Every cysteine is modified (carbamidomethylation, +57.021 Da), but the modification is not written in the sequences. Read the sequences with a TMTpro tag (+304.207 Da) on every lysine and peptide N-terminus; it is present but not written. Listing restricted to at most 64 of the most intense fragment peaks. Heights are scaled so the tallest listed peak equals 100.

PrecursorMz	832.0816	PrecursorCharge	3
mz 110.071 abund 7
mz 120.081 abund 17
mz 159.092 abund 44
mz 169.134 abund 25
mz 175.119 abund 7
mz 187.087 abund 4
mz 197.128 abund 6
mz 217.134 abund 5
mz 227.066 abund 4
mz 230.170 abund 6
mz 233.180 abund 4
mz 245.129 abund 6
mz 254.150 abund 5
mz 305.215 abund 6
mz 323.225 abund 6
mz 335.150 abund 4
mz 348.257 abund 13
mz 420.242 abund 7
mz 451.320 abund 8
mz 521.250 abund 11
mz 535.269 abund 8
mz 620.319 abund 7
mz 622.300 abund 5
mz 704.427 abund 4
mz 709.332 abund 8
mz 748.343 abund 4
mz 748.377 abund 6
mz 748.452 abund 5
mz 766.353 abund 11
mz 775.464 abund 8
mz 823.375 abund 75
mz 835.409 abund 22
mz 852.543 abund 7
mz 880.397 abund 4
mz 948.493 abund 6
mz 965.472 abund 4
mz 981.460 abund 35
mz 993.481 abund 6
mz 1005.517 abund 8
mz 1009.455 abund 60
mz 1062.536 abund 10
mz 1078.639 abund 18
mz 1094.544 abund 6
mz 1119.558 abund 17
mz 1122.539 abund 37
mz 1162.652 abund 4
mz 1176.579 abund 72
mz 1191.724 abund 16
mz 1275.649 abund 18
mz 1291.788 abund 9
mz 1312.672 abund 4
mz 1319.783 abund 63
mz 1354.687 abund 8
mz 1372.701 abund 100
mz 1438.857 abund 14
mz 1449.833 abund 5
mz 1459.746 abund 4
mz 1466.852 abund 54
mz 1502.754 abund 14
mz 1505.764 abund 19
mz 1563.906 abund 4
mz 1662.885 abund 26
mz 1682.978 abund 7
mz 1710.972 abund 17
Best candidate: DDSSGGWLPVGGGGLSQVSVCR
Est. probability: 0.99
Alternative assignments: none
Modifications: only the fixed ones; Precursor error: -0.5 ppm; Cleavages seen: 20 of 21; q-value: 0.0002
Annotation:
W immonium	159.092
int. PV-CO	169.134
y1	175.119
int. PV	197.128
int. PVG	254.150
whole tag	305.215
y2	335.150
b1	420.242
y4	521.250
b2	535.269
y5	620.319
b3	622.300
b4	709.332
b5-H2O	748.343
y6	748.377
b5	766.353
b6	823.375
y7	835.409
y8	948.493
a7	981.460
y9	1005.517
b7	1009.455
y10	1062.536
a8	1094.544
y11	1119.558
b8	1122.539
y12	1176.579
y13	1275.649
y14-H2O	1354.687
y14	1372.701

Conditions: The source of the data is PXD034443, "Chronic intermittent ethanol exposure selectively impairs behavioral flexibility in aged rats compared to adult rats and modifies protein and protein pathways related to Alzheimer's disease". Species sampled: Rattus norvegicus. Experimental condition: material: hippocampus; time: aged (70 weeks old at start); tmt mix: ethanol gavage and water gavage rats; fraction: 1. Digested with trypsin. Source instrument: Q Exactive HF.